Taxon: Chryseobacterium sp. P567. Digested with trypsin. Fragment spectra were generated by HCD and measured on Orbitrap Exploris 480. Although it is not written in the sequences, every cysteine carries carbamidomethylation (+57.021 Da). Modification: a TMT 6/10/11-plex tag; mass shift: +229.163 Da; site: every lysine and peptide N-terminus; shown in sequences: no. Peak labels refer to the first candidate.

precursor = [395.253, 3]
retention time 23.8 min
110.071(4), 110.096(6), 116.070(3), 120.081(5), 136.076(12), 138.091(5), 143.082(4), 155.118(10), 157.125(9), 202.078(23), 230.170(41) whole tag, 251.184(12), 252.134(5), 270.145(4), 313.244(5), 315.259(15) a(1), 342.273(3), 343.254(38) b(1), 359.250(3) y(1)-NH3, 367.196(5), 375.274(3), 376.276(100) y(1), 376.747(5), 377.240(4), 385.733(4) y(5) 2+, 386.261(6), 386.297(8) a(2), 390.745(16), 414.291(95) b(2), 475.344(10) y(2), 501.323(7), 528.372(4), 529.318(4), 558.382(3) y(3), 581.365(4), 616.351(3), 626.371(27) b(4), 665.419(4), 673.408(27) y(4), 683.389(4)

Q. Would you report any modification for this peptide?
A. Yes. Modification(s): dehydration on T5.

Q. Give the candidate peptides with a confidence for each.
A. {"IAPDT[-18.0106]VK": "90%"}

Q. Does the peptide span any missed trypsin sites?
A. No, none.